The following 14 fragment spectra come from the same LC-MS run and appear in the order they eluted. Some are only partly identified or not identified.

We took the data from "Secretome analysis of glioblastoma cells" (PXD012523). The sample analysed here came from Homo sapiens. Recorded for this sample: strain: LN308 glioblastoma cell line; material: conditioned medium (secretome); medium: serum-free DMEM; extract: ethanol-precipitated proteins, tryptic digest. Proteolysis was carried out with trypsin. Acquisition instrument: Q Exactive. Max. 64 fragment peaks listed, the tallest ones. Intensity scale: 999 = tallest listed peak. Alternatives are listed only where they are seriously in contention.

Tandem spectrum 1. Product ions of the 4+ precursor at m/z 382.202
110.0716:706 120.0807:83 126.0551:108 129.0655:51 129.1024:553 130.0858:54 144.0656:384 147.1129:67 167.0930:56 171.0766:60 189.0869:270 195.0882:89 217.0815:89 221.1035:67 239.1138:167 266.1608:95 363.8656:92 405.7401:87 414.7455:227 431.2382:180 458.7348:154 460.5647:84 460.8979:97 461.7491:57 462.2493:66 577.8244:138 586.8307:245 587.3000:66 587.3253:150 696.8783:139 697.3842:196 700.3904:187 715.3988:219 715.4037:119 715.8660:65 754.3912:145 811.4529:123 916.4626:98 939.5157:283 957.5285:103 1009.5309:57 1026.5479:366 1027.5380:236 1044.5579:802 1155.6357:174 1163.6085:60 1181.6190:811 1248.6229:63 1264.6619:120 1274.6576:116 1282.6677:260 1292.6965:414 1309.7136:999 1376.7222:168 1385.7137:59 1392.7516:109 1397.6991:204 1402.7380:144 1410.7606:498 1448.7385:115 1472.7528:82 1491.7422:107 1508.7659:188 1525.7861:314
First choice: DTHKSEIAH[+57.0215]RFK (favoured)
Interpreted peaks: 110.0716 -> imm H, 120.0807 -> imm F, 129.1024 -> y(1)-18, 130.0858 -> y(1)-17, 147.1129 -> y(1), 189.0869 -> a(2), 217.0815 -> b(2), 221.1035 -> int. TH-18, 239.1138 -> int. TH, 266.1608 -> int. HK, 414.7455 -> y(6)^2, 460.5647 -> b(11)^3, 460.8979 -> b(11)^3+i, 577.8244 -> y(9)-18^2, 586.8307 -> y(9)^2, 696.8783 -> y(11)-18^2, 697.3842 -> y(11)-18^2+i, 715.3988 -> y(5), 811.4529 -> y(6)-17, 939.5157 -> y(7)-18, 957.5285 -> y(7), 1026.5479 -> y(8)-18, 1027.5380 -> y(8)-17, 1044.5579 -> y(8), 1155.6357 -> y(9)-17, 1292.6965 -> y(10)-17, 1309.7136 -> y(10), 1392.7516 -> y(11)-18, 1410.7606 -> y(11), 1525.7861 -> parent

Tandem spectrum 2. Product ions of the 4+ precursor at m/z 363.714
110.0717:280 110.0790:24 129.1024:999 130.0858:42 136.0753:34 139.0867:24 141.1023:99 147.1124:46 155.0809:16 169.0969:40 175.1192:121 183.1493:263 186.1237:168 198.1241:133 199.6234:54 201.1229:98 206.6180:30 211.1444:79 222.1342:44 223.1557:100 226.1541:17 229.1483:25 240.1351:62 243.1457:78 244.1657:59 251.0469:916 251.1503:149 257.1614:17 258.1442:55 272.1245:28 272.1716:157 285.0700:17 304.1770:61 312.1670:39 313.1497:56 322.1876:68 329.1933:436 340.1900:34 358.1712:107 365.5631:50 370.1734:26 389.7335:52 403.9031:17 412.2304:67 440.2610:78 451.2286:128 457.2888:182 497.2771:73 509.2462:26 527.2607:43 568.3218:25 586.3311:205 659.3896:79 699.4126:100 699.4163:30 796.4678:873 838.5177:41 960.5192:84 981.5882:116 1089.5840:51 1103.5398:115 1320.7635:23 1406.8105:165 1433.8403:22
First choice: [+57.0215]-GKDIGKPIEKGPR (favoured); else GK[+57.0215]DIGKPIEKGPR (outside chance)
Interpreted peaks (top candidate): 175.1192 -> y(1), 229.1483 -> y(4)^2, 243.1457 -> b(2), 272.1716 -> y(2), 312.1670 -> y(3)-17, 329.1933 -> y(3), 340.1900 -> int. PIE, 358.1712 -> b(3), 365.5631 -> y(10)^3, 389.7335 -> y(7)-18^2, 403.9031 -> y(11)^3, 440.2610 -> y(4)-17, 457.2888 -> y(4), 568.3218 -> y(5)-18, 586.3311 -> y(5), 699.4163 -> y(6), 796.4678 -> y(7), 981.5882 -> y(9), 1320.7635 -> y(12)-17

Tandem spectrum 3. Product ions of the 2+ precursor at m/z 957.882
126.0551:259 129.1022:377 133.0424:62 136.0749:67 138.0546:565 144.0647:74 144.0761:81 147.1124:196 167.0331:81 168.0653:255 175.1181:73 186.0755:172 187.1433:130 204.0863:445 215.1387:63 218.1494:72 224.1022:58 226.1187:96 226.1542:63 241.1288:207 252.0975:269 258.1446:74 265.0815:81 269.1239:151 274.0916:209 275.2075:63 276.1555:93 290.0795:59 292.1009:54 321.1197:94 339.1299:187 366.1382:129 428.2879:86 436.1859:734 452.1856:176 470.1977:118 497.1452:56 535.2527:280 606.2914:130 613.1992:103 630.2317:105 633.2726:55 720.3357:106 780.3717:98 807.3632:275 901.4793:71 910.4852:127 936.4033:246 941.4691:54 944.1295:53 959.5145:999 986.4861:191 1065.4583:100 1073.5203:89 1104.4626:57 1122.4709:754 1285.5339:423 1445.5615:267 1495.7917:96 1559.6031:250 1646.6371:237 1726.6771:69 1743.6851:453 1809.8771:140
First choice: [+57.0215]-NPSNC[+57.0215]YGEESNAVC[+57.0215]EK (favoured)
Interpreted peaks: 129.1022 -> y(1)-18, 133.0424 -> imm C(cam), 136.0749 -> imm Y, 144.0761 -> a(1), 147.1124 -> y(1), 241.1288 -> a(2), 252.0975 -> b(2)-17, 258.1446 -> y(2)-18, 269.1239 -> b(2), 276.1555 -> y(2), 290.0795 -> int. C[+57.0215]E, 339.1299 -> b(3)-17, 436.1859 -> y(3), 452.1856 -> b(4)-18, 470.1977 -> b(4), 535.2527 -> y(4), 606.2914 -> y(5), 613.1992 -> b(5)-17, 630.2317 -> b(5), 720.3357 -> y(6), 807.3632 -> y(7), 936.4033 -> y(8), 1065.4583 -> y(9), 1104.4626 -> y(10)-18, 1122.4709 -> y(10), 1285.5339 -> y(11), 1445.5615 -> y(12), 1559.6031 -> y(13), 1646.6371 -> y(14), 1726.6771 -> y(15)-17, 1743.6851 -> y(15)

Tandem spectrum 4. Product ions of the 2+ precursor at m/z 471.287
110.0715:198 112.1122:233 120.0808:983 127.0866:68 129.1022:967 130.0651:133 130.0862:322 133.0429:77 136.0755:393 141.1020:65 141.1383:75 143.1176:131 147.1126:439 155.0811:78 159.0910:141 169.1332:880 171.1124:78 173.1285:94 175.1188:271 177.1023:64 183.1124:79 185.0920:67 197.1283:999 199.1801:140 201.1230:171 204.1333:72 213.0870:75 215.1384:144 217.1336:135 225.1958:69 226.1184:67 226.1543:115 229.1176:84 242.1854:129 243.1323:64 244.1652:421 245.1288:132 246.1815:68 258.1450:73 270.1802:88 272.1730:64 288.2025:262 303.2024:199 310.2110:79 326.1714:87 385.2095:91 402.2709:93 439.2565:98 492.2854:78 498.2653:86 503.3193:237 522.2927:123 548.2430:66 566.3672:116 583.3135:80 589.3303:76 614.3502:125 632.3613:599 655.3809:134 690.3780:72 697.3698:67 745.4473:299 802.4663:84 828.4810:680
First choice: [+26.0157]-IGLETVGVK (probable)
Share of listed intensity explained: 46%
Bond coverage: 8 of 8
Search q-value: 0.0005
Organism: Homo sapiens
Interpreted peaks: 112.1122 -> a(1), 129.1022 -> y(1)-18, 130.0862 -> y(1)-17, 147.1126 -> y(1), 169.1332 -> a(2), 197.1283 -> b(2), 246.1815 -> y(2), 258.1450 -> int. TVG, 303.2024 -> y(3), 310.2110 -> b(3), 402.2709 -> y(4), 439.2565 -> b(4), 503.3193 -> y(5), 522.2927 -> b(5)-18, 614.3502 -> y(6)-18, 632.3613 -> y(6), 745.4473 -> y(7), 802.4663 -> y(8)

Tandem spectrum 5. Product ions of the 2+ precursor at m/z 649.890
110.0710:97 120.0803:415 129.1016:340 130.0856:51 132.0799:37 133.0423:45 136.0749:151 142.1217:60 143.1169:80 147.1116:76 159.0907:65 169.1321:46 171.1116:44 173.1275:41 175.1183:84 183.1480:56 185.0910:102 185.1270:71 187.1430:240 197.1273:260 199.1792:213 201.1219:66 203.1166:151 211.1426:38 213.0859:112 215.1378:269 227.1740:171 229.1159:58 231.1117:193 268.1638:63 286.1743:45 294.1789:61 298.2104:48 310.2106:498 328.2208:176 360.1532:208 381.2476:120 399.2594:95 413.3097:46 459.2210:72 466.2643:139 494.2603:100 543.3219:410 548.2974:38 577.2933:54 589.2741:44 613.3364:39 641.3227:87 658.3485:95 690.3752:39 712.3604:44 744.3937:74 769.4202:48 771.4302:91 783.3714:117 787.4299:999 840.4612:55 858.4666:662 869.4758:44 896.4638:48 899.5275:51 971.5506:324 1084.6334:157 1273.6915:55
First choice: LTLLAPLN[-17.0265]SVFK (uncertain)
Interpreted peaks: 120.0803 -> imm F, 129.1016 -> y(1)-18, 130.0856 -> y(1)-17, 147.1116 -> y(1), 183.1480 -> int. PL-28, 185.1270 -> int. LA, 187.1430 -> a(2), 197.1273 -> b(2)-18, 199.1792 -> int. LL-28, 211.1426 -> int. PL, 215.1378 -> b(2), 227.1740 -> int. LL, 294.1789 -> y(2), 298.2104 -> int. LLA, 310.2106 -> b(3)-18, 328.2208 -> b(3), 399.2594 -> int. TLLA, 494.2603 -> int. PLN[-17.0265]SV, 577.2933 -> y(5), 641.3227 -> int. PLN[-17.0265]SVF, 690.3752 -> y(6), 769.4202 -> y(7)-18, 787.4299 -> y(7), 840.4612 -> y(8)-18, 858.4666 -> y(8), 971.5506 -> y(9), 1084.6334 -> y(10)

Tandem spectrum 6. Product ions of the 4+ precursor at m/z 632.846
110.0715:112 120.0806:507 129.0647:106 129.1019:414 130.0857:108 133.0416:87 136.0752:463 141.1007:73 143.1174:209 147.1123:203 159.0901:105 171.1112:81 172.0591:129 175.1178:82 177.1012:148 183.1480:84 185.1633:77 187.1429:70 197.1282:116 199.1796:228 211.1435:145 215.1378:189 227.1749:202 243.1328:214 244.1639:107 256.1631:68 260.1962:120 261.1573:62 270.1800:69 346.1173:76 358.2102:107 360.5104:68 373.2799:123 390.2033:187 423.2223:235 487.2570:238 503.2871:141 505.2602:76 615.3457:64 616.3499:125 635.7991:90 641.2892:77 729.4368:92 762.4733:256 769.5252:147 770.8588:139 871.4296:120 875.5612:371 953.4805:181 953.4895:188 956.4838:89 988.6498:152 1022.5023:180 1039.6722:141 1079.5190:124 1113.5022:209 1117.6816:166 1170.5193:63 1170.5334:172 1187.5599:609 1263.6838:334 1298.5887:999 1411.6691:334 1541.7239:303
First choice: KPLH[+57.0215]YAADC[+57.0215]GQLEILEFLLLK (uncertain); else [+57.0215]-KPLHYAADC[+57.0215]GQLEILEFLLLK (outside chance)
Interpreted peaks (top candidate): 110.0715 -> imm H, 120.0806 -> imm F, 129.1019 -> y(1)-18, 130.0857 -> y(1)-17, 133.0416 -> imm C(cam), 136.0752 -> imm Y, 147.1123 -> y(1), 183.1480 -> int. PL-28, 187.1429 -> y(3)^2, 199.1796 -> int. IL-28, 211.1435 -> int. PL, 215.1378 -> int. LE-28, 227.1749 -> int. IL, 243.1328 -> int. LE, 260.1962 -> y(2), 261.1573 -> int. FL, 346.1173 -> int. C[+57.0215]GQ, 373.2799 -> y(3), 390.2033 -> int. LEF, 503.2871 -> int. ILEF, 641.2892 -> b(11)-17^2, 762.4733 -> y(6), 770.8588 -> b(13)^2, 875.5612 -> y(7), 953.4805 -> b(8), 988.6498 -> y(8), 1113.5022 -> b(9), 1117.6816 -> y(9), 1170.5334 -> b(10), 1298.5887 -> b(11), 1411.6691 -> b(12)

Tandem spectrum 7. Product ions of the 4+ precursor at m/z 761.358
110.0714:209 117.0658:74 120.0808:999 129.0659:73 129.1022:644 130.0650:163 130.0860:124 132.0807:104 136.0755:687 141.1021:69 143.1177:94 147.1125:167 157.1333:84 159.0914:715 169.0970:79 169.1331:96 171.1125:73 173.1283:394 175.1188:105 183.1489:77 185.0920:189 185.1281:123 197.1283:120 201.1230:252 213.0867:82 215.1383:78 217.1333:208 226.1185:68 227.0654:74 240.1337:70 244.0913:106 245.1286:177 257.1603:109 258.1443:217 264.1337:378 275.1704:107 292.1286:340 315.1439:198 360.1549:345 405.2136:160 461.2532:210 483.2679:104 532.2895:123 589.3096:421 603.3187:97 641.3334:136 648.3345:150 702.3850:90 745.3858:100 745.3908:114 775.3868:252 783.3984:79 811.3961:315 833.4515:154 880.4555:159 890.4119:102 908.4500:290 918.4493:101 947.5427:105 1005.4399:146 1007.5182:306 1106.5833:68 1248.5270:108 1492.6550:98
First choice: [+57.0215]-SFIKDYPVVSIEDPFDQDDWGAWQK (favoured)
Interpreted peaks: 117.0658 -> a(1), 120.0808 -> imm F, 129.0659 -> int. GA, 129.1022 -> y(1)-18, 130.0860 -> y(1)-17, 136.0755 -> imm Y, 147.1125 -> y(1), 159.0914 -> imm W, 169.1331 -> int. PV-28, 173.1283 -> int. SI-28, 185.0920 -> int. DP-28, 197.1283 -> int. PV, 201.1230 -> int. SI, 213.0867 -> int. DP, 217.1333 -> int. PF-28, 244.0913 -> int. DQ, 245.1286 -> int. PF, 257.1603 -> y(2)-18, 258.1443 -> y(2)-17, 264.1337 -> a(2), 275.1704 -> y(2), 292.1286 -> b(2), 315.1439 -> int. WQ, 360.1549 -> int. DPF, 405.2136 -> b(3), 461.2532 -> y(3), 532.2895 -> y(4), 589.3096 -> y(5), 648.3345 -> b(5), 775.3868 -> y(6), 783.3984 -> a(6), 811.3961 -> b(6), 880.4555 -> a(7), 890.4119 -> y(7), 908.4500 -> b(7), 1005.4399 -> y(8), 1007.5182 -> b(8), 1106.5833 -> b(9), 1248.5270 -> y(10), 1492.6550 -> y(12)

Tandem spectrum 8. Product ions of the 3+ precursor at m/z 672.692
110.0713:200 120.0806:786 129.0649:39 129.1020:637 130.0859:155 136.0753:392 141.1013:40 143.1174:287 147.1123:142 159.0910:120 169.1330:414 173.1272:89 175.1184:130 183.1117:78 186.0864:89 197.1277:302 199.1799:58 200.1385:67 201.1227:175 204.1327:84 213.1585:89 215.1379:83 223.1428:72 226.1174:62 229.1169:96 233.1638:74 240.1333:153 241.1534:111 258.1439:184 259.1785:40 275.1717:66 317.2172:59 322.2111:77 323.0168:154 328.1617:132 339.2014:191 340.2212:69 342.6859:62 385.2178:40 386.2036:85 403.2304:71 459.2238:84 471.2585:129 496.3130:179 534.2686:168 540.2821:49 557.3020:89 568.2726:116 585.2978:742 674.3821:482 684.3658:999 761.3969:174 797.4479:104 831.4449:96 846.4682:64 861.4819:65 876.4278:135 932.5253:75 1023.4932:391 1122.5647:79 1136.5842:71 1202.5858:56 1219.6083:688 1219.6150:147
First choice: [+57.0215]-ISVNNVLPVFDNLMQQK (uncertain)
Interpreted peaks: 120.0806 -> imm F, 129.1020 -> y(1)-18, 130.0859 -> y(1)-17, 143.1174 -> a(1), 147.1123 -> y(1), 169.1330 -> int. PV-28, 197.1277 -> int. PV, 213.1585 -> int. VL, 240.1333 -> b(2)-18, 258.1439 -> b(2), 275.1717 -> y(2), 328.1617 -> int. VNN, 339.2014 -> b(3)-18, 385.2178 -> y(3)-18, 386.2036 -> y(3)-17, 403.2304 -> y(3), 459.2238 -> int. PVFD, 471.2585 -> b(4), 534.2686 -> y(4), 557.3020 -> a(5), 568.2726 -> b(5)-17, 585.2978 -> b(5), 684.3658 -> b(6), 761.3969 -> y(6), 797.4479 -> b(7), 876.4278 -> y(7), 1023.4932 -> y(8), 1122.5647 -> y(9), 1202.5858 -> y(10)-17, 1219.6150 -> y(10)

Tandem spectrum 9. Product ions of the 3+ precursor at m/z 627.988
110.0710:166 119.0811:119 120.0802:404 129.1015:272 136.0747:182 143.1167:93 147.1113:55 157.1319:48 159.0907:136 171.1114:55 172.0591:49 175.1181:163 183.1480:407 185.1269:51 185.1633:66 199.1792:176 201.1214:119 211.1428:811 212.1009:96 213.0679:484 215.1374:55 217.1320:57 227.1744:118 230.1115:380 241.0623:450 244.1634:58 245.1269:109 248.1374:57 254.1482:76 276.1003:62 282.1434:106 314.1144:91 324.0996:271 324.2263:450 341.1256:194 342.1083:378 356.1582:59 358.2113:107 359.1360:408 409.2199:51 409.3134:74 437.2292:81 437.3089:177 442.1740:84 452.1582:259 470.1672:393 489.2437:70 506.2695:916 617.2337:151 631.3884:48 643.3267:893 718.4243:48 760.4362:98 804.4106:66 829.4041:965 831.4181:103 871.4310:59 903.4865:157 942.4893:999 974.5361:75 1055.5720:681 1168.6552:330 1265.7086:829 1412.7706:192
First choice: C[+57.0215]PTQ[-17.0265]FPLILWHPYAR (favoured)
Interpreted peaks: 110.0710 -> imm H, 120.0802 -> imm F, 136.0747 -> imm Y, 159.0907 -> imm W, 175.1181 -> y(1), 183.1480 -> int. PL-28, 199.1792 -> int. LI-28, 211.1428 -> int. PL, 227.1744 -> int. LI, 245.1269 -> y(4)-17^2, 324.2263 -> int. PLI, 341.1256 -> b(3)-18, 356.1582 -> int. Q[-17.0265]FP, 358.2113 -> int. FPL, 359.1360 -> b(3), 409.2199 -> y(3), 437.2292 -> int. LWH, 437.3089 -> int. PLIL, 442.1740 -> a(4), 452.1582 -> b(4)-18, 470.1672 -> b(4), 489.2437 -> y(4)-17, 506.2695 -> y(4), 617.2337 -> b(5), 643.3267 -> y(5), 804.4106 -> y(13)-17^2, 829.4041 -> y(6), 942.4893 -> y(7), 1055.5720 -> y(8), 1168.6552 -> y(9), 1265.7086 -> y(10), 1412.7706 -> y(11)

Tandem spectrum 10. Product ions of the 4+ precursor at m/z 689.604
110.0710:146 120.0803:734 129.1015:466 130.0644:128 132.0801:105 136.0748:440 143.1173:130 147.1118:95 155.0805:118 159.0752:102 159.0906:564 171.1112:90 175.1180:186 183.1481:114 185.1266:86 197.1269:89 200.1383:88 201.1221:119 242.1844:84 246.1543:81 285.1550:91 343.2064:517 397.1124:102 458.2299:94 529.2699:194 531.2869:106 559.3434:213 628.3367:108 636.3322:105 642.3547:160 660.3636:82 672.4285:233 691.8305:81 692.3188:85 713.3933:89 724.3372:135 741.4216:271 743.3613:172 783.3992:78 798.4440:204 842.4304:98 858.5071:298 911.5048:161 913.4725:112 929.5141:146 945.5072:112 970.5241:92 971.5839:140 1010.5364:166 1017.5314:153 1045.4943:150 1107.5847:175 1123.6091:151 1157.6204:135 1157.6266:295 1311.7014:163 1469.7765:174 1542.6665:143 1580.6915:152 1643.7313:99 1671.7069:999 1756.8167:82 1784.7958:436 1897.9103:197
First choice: [+57.0215]-LRLDSNTLHC[+57.0215]DC[+57.0215]EILWLADLLK (probable)
Share of listed intensity explained: 40%
Bond coverage: 12 of 21
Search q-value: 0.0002
Organism: Homo sapiens
Interpreted peaks: 110.0710 -> imm H, 129.1015 -> y(1)-18, 143.1173 -> a(1), 147.1118 -> y(1), 159.0906 -> imm W, 171.1112 -> b(1), 242.1844 -> y(2)-18, 559.3434 -> y(5), 642.3547 -> b(5), 672.4285 -> y(6), 691.8305 -> b(11)^2, 858.5071 -> y(7), 970.5241 -> b(8), 971.5839 -> y(8), 1107.5847 -> b(9), 1542.6665 -> b(12), 1671.7069 -> b(13), 1784.7958 -> b(14), 1897.9103 -> b(15)

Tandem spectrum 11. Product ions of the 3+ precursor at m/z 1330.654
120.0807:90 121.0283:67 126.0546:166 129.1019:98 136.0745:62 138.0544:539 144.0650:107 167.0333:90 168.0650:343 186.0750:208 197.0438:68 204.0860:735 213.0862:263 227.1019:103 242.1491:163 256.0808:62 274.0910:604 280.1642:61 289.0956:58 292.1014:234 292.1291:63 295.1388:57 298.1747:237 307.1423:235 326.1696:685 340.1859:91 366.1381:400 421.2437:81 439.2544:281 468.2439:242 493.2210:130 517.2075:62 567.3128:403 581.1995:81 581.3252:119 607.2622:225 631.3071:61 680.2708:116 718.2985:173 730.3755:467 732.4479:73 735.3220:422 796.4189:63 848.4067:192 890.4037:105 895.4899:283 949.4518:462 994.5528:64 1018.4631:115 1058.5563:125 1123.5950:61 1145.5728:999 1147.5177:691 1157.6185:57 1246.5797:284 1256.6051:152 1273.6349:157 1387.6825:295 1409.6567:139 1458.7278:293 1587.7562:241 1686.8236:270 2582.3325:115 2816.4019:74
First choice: [+26.0157]-EGILQYC[+57.0215]QEVYPELQITNVVEANQPVTIQNWC[+57.0215]K (probable)
Share of listed intensity explained: 64%
Bond coverage: 21 of 32
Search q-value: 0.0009
Organism: Homo sapiens
Interpreted peaks: 129.1019 -> y(1)-18, 136.0745 -> imm Y, 213.0862 -> b(2), 227.1019 -> int. PE, 242.1491 -> int. LQ, 289.0956 -> int. C[+57.0215]Q, 292.1291 -> int. QY, 298.1747 -> a(3), 307.1423 -> y(2), 326.1696 -> b(3), 340.1859 -> int. PEL, 421.2437 -> b(4)-18, 439.2544 -> b(4), 468.2439 -> int. PELQ, 493.2210 -> y(3), 517.2075 -> int. C[+57.0215]QEV, 567.3128 -> b(5), 581.1995 -> int. YC[+57.0215]QE, 581.3252 -> int. PELQI, 607.2622 -> y(4), 718.2985 -> y(5)-17, 730.3755 -> b(6), 735.3220 -> y(5), 848.4067 -> y(6), 890.4037 -> b(7), 949.4518 -> y(7), 1018.4631 -> b(8), 1145.5728 -> y(9), 1147.5177 -> b(9), 1246.5797 -> b(10), 1256.6051 -> y(10)-17, 1273.6349 -> y(10), 1387.6825 -> y(11), 1458.7278 -> y(12), 1587.7562 -> y(13), 1686.8236 -> y(14)

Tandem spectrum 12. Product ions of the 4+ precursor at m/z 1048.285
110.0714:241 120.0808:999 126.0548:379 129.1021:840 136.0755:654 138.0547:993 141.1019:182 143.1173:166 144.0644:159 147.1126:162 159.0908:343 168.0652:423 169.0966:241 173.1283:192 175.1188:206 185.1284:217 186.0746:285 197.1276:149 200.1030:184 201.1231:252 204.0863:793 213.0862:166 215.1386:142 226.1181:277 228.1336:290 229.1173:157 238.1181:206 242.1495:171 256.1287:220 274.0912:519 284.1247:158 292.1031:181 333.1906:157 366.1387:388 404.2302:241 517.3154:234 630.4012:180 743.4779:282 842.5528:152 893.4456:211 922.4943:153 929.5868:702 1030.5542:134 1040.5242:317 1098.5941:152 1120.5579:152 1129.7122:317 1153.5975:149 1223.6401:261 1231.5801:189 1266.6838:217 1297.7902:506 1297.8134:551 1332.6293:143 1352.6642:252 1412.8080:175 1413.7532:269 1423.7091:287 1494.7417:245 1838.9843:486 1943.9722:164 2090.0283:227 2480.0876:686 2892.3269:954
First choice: YKDPQDENKIGIDGIQQFC[+57.0215]DDLALDPASISVLIIAWK via the M+1 peak (probable)
Share of listed intensity explained: 43%
Bond coverage: 15 of 36
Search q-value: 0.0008
Organism: Homo sapiens
Interpreted peaks: 120.0808 -> imm F, 129.1021 -> y(1)-18, 136.0755 -> imm Y, 147.1126 -> y(1), 159.0908 -> imm W, 238.1181 -> int. PAS-18, 256.1287 -> int. PAS, 284.1247 -> int. DPA, 333.1906 -> y(2), 404.2302 -> y(3), 517.3154 -> y(4), 630.4012 -> y(5), 743.4779 -> y(6), 842.5528 -> y(7), 929.5868 -> y(8), 1129.7122 -> y(10), 1231.5801 -> b(10), 1297.7902 -> y(12), 1332.6293 -> b(23)^2, 1412.8080 -> y(13), 2090.0283 -> b(18), 2480.0876 -> b(21), 2892.3269 -> b(25)

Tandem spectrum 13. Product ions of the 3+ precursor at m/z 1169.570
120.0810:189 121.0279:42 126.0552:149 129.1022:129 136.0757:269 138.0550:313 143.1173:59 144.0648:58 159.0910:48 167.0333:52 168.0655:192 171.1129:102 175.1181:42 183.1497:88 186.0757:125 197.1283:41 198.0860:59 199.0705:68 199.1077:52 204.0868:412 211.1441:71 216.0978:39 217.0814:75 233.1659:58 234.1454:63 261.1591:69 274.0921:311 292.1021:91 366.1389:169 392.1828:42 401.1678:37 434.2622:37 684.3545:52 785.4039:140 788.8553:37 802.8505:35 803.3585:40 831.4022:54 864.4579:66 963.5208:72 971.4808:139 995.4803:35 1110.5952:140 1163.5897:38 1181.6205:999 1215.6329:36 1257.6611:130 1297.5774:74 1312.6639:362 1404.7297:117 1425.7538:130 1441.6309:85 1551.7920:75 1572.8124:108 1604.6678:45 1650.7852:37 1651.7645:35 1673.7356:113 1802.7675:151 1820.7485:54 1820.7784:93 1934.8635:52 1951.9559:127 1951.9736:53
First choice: YDILYHTDFESGYSEIFLMPLWTSYTVSK via the M+1 peak (probable)
Share of listed intensity explained: 51%
Bond coverage: 14 of 28
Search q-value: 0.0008
Organism: Homo sapiens
Interpreted peaks: 120.0810 -> imm F, 129.1022 -> y(1)-18, 136.0757 -> imm Y, 159.0910 -> imm W, 183.1497 -> int. PL-28, 199.0705 -> int. TD-18, 211.1441 -> int. PL, 217.0814 -> int. TD, 233.1659 -> int. IF-28, 234.1454 -> y(2), 261.1591 -> int. IF, 392.1828 -> b(3), 434.2622 -> y(4), 684.3545 -> y(6), 785.4039 -> y(7), 802.8505 -> b(13)^2, 803.3585 -> b(13)^2+i, 971.4808 -> y(8), 1181.6205 -> y(10), 1297.5774 -> b(10), 1312.6639 -> y(11), 1425.7538 -> y(12), 1441.6309 -> b(12), 1572.8124 -> y(13), 1673.7356 -> b(14)-18, 1802.7675 -> b(15)-18, 1820.7784 -> b(15)

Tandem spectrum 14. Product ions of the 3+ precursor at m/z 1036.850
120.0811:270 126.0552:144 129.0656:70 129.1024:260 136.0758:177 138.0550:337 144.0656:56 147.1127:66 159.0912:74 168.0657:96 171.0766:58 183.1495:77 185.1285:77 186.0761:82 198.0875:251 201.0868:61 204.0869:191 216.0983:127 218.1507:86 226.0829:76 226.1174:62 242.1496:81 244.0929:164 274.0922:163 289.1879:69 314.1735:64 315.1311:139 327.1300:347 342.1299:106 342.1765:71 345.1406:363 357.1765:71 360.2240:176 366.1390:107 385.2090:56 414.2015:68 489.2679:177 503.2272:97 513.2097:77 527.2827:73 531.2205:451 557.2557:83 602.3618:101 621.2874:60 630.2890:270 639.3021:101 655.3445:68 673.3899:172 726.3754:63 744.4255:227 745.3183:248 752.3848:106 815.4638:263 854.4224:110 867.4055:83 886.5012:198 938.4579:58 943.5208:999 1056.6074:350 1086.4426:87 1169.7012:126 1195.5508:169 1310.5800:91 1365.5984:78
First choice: [+57.0215]-GTEWVDPEDPTVIAENELLGAAAAIEAAAK (favoured)
Interpreted peaks: 129.0656 -> int. GA, 129.1024 -> y(1)-18, 147.1127 -> y(1), 159.0912 -> imm W, 185.1285 -> int. IA, 198.0875 -> b(2)-18, 201.0868 -> int. AE, 216.0983 -> b(2), 218.1507 -> y(2), 226.0829 -> int. EN-18, 242.1496 -> int. LGA, 244.0929 -> int. EN, 289.1879 -> y(3), 314.1735 -> int. IAE, 315.1311 -> int. AEN, 327.1300 -> b(3)-18, 342.1299 -> int. DPE, 345.1406 -> b(3), 357.1765 -> int. NEL, 360.2240 -> y(4), 385.2090 -> int. AAIE, 489.2679 -> y(5), 503.2272 -> a(4), 513.2097 -> b(4)-18, 531.2205 -> b(4), 630.2890 -> b(5), 639.3021 -> int. PEDPTV, 673.3899 -> y(7), 744.4255 -> y(8), 745.3183 -> b(6), 815.4638 -> y(9), 886.5012 -> y(10), 943.5208 -> y(11), 1056.6074 -> y(12), 1086.4426 -> b(9), 1169.7012 -> y(13), 1365.5984 -> b(12)-18